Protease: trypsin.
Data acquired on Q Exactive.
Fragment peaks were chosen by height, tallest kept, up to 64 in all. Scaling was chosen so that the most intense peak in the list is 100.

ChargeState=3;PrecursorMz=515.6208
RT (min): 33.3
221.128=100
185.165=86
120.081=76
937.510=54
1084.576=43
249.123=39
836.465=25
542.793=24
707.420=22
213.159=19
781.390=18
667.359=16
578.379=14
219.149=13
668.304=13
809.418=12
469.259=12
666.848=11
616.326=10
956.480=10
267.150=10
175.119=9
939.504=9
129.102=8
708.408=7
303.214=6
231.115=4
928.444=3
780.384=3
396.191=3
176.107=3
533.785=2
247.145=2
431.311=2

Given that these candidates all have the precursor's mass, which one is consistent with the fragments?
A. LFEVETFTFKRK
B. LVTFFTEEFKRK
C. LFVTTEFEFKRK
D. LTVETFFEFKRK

Answer: B

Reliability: 0.99
Peak annotations: 221.13 -> TF-CO internal; 185.17 -> a2; 120.08 -> F immonium; 937.51 -> y7; 1084.58 -> y8; 249.12 -> TF internal; 836.47 -> y6; 542.79 -> y8 2+; 707.42 -> y5; 213.16 -> b2; 578.38 -> y4; 469.26 -> y7 2+; 666.85 -> y10 2+; 616.33 -> y9 2+; 129.10 -> y1-H2O; 303.21 -> y2; 396.19 -> TFF internal; 533.79 -> y8-H2O 2+; 431.31 -> y3